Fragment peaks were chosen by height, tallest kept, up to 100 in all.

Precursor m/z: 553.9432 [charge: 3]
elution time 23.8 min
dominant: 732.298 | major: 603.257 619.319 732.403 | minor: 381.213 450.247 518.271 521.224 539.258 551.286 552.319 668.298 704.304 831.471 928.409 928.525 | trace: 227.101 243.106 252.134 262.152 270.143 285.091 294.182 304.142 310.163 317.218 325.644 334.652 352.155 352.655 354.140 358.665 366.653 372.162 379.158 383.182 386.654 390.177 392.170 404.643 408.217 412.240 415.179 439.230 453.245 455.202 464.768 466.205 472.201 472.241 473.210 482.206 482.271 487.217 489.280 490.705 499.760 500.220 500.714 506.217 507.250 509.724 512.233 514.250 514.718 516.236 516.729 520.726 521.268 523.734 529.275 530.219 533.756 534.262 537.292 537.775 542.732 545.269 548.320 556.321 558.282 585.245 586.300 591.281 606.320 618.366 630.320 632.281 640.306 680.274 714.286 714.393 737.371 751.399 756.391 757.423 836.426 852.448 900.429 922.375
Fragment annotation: 294.182 y2; 381.213 y3; 518.271 y4; 619.319 y5; 310.163 y5++; 732.403 y6; 831.471 y7; 928.525 y8; 464.768 y8++; 630.320 y11++; 304.142 b2; 603.257 b5; 732.298 b6; 366.653 b6++; 415.179 b7++; 640.306 b11++; 714.393 y6-H2O; 383.182 b3-H2O; 539.258 b5-CH4SO; 585.245 b5-H2O; 668.298 b6-CH4SO; 714.286 b6-H2O; 704.304 a6; 227.101 int EP; 439.230 int LTHS; 548.320 int PVLTH
Possible peptides:
- M(+15.99)RPSDEPVLTHSFK (secure)
PTMs: oxidation on M1 | Backbone bonds with an ion: 10 of 13 | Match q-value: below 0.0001
Another precursor seems to contribute: NQEHGNQNWTFQR (3+, m/z 553.59): 450.247 y3; 680.274 b6; 737.371 y5; 922.375 b8

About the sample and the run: Sample species: Arabidopsis thaliana. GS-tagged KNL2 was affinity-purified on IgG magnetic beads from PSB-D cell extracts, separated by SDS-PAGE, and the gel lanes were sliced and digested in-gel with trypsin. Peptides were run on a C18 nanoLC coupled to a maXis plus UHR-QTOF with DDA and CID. Conditions of this sample: extract: IgG bead affinity purification, in-gel tryptic digest. The proteins were cleaved with trypsin. Acquisition instrument: maXis.